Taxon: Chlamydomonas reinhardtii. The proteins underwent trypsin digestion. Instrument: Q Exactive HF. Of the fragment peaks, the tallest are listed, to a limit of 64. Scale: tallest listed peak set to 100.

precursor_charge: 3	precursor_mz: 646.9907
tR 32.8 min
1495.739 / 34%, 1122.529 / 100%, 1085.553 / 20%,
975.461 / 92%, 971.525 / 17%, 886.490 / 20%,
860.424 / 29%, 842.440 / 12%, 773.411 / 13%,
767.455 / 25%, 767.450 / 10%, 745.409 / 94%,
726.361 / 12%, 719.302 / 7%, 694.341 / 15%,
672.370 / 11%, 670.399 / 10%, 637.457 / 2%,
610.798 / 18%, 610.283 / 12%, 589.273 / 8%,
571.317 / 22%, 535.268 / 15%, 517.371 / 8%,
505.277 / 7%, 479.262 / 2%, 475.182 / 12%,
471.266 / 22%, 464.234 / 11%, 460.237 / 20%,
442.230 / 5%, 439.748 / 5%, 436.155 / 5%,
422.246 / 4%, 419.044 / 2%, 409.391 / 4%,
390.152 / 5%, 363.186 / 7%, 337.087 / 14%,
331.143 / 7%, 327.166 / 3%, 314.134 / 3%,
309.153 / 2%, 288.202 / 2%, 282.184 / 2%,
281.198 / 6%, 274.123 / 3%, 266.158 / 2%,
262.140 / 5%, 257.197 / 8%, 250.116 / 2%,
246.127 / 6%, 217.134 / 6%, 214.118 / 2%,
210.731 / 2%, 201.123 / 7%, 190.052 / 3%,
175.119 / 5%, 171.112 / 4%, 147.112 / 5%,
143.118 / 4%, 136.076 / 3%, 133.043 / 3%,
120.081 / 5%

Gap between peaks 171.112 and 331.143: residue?
For a gap of 160.031, the match is cysteine (C) with carbamidomethylation, with residue mass 160.031.

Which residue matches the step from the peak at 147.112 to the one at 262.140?
The gap is 115.028, which matches aspartate (D), residue mass 115.027.

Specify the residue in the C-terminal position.
Residue: lysine (K).

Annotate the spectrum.
147.112	y1 +K
262.140	y2 +D
363.186	y3 +T
460.237	y4 +P
589.273	y5 +E
773.411	y7 +AL
886.490	y8 +L
1495.739	y14
171.112	b2 +VA
331.143	b3 +C(+57.02)
442.230	y4-H2O
610.798	b12-NH3++
143.118	a2
133.043	imm C(cam)

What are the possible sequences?
VAC(+57.02)LTDNAAHLALEPTDK
Confidence: 99%